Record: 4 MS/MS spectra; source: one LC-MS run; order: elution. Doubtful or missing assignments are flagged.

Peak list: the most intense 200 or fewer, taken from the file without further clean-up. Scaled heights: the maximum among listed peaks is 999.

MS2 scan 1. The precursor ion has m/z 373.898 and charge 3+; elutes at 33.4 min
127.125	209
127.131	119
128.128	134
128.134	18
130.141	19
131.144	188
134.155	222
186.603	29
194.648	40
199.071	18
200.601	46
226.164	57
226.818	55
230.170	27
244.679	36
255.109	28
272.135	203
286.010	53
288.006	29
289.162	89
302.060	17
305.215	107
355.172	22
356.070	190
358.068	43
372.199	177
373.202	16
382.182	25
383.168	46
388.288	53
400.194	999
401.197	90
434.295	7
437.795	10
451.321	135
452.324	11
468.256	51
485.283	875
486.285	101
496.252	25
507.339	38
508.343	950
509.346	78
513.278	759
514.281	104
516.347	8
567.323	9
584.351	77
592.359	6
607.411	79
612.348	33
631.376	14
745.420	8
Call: RDQLVGK[+304.2071]
Match probability: 98%
Modifications: a TMTpro tag on K7 | Intensity explained: 88%
Peak identities: 451.321 [y1] | 226.164 [y1^2+] | 508.343 [y2] | 607.411 [y3] | 272.135 [b2] | 400.194 [b3] | 200.601 [b3^2+] | 513.278 [b4] | 612.348 [b5] | 434.295 [y1-17] | 255.109 [b2-17] | 382.182 [b3-18] | 383.168 [b3-17] | 496.252 [b4-17] | 372.199 [a3] | 485.283 [a4] | 584.351 [a5] | 305.215 [tag ion] | 127.125 [reporter ion] | 127.131 [reporter ion] | 128.128 [reporter ion] | 128.134 [reporter ion] | 130.141 [reporter ion] | 131.144 [reporter ion] | 134.155 [reporter ion] | 373.202 [a3 13C] | 401.197 [b3 13C] | 452.324 [y1 13C] | 486.285 [a4 13C] | 509.346 [y2 13C] | 514.281 [b4 13C]

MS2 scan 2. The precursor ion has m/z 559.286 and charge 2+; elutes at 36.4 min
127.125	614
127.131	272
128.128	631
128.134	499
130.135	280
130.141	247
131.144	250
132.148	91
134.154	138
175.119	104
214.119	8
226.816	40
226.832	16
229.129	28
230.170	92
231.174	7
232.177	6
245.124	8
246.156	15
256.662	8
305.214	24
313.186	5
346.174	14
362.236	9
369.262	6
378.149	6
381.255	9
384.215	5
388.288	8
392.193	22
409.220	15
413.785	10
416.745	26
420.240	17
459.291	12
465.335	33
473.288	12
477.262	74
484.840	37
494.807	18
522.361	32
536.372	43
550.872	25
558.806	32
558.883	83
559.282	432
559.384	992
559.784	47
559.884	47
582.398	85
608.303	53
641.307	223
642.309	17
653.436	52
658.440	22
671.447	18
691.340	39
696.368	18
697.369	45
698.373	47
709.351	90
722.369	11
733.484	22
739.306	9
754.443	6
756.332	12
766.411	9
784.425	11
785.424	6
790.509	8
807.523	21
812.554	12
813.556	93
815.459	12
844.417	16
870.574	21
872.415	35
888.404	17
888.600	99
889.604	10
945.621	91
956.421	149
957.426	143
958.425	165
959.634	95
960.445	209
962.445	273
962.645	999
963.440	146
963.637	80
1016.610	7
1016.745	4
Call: [+304.2071]-GDMTYAR
Match probability: 99%
Modifications: a TMTpro tag on the N-terminus | Intensity explained: 48% | Termini: one end was not made by the enzyme
Peak identities: 175.119 [y1] | 246.156 [y2] | 409.220 [y3] | 641.307 [y5] | 756.332 [y6] | 362.236 [b1] | 477.262 [b2] | 608.303 [b3] | 709.351 [b4] | 872.415 [b5] | 229.129 [y2-17] | 392.193 [y3-17] | 739.306 [y6-17] | 691.340 [b4-18] | 844.417 [a5] | 559.282 [parent^2+] | 305.214 [tag ion] | 127.125 [reporter ion] | 127.131 [reporter ion] | 128.128 [reporter ion] | 128.134 [reporter ion] | 130.135 [reporter ion] | 130.141 [reporter ion] | 131.144 [reporter ion] | 132.148 [reporter ion] | 134.154 [reporter ion] | 559.784 [parent^2+ 13C] | 642.309 [y5 13C]

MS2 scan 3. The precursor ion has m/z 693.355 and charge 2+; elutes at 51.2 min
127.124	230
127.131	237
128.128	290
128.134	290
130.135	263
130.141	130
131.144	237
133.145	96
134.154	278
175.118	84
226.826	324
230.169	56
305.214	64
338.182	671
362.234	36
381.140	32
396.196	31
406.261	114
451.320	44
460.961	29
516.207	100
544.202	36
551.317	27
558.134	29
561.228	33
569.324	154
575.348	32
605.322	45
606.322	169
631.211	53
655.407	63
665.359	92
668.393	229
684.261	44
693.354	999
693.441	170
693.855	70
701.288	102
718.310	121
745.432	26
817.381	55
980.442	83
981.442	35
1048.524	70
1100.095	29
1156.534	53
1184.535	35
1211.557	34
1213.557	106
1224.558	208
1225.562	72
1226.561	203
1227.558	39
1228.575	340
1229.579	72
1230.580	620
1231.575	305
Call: [+304.2071]-TYVPAD[-18.0106]DYR
Match probability: 45%
Runners-up: [+304.2071]-TYVPADD[-18.0106]YR - 45%
Too few site-determining ions to place the modification firmly.
Peak identities for the leading candidate: 175.118 [y1] | 338.182 [y2] | 718.310 [y6] | 817.381 [y7] | 980.442 [y8] | 406.261 [b1] | 569.324 [b2] | 668.393 [b3] | 1048.524 [b7] | 701.288 [y6-17] | 551.317 [b2-18] | 693.354 [parent^2+] | 381.140 [int. PAD[-18.0106]D] | 544.202 [int. PAD[-18.0106]DY] | 305.214 [tag ion] | 127.124 [reporter ion] | 127.131 [reporter ion] | 128.128 [reporter ion] | 128.134 [reporter ion] | 130.135 [reporter ion] | 130.141 [reporter ion] | 131.144 [reporter ion] | 133.145 [reporter ion] | 134.154 [reporter ion] | 693.855 [parent^2+ 13C] | 981.442 [y8 13C]

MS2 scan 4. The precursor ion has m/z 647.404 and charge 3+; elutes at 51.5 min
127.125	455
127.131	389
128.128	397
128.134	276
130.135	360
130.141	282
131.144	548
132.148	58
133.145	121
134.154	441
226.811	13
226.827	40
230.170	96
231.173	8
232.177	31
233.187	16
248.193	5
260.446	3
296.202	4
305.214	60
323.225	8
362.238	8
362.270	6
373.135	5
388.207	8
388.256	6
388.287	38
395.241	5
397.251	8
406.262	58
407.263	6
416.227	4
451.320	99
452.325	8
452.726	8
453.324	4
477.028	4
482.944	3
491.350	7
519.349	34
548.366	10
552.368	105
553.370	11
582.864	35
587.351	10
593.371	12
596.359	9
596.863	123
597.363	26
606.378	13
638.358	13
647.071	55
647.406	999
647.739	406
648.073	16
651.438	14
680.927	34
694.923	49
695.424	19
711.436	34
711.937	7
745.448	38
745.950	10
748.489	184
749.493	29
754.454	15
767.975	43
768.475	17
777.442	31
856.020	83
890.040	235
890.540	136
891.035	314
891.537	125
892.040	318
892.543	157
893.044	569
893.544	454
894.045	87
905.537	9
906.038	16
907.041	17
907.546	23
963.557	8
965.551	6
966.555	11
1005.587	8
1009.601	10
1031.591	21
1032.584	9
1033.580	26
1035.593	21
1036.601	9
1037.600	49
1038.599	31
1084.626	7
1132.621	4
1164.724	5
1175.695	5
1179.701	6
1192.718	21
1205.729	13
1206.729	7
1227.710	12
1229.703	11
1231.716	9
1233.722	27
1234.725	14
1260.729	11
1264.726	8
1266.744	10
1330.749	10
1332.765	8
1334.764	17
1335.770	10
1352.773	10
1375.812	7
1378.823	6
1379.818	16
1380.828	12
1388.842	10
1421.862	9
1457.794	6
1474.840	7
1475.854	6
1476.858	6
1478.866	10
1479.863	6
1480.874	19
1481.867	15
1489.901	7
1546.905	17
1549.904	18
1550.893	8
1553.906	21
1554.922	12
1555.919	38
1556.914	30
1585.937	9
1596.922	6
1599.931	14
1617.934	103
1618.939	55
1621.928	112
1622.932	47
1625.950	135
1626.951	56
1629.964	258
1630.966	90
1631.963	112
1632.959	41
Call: [+304.2071]-TLSN[-17.0265]GK[+304.2071]PVTK[+304.2071]
Match probability: 75%
Peak identities: 451.320 [y1] | 552.368 [y2] | 651.438 [y3] | 748.489 [y4] | 1421.862 [y8] | 711.436 [y8^2+] | 767.975 [y9^2+] | 406.262 [b1] | 519.349 [b2] | 606.378 [b3] | 1192.718 [b6] | 596.863 [b6^2+] | 1388.842 [b8] | 694.923 [b8^2+] | 745.448 [b9^2+] | 1175.695 [b6-17] | 491.350 [a2] | 1164.724 [a6] | 647.406 [parent^3+] | 587.351 [int. N[-17.0265]GK[+304.2071]] | 305.214 [tag ion] | 127.125 [reporter ion] | 127.131 [reporter ion] | 128.128 [reporter ion] | 128.134 [reporter ion] | 130.135 [reporter ion] | 130.141 [reporter ion] | 131.144 [reporter ion] | 132.148 [reporter ion] | 133.145 [reporter ion] | 134.154 [reporter ion] | 407.263 [b1 13C] | 452.325 [y1 13C] | 553.370 [y2 13C] | 597.363 [b6^2+ 13C] | 647.739 [parent^3+ 13C] | 648.073 [parent^3+ 13C2] | 695.424 [b8^2+ 13C] | 711.937 [y8^2+ 13C] | 745.950 [b9^2+ 13C] | 749.493 [y4 13C] | 768.475 [y9^2+ 13C]

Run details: Protease used: trypsin. Instrument used: Orbitrap Fusion Lumos.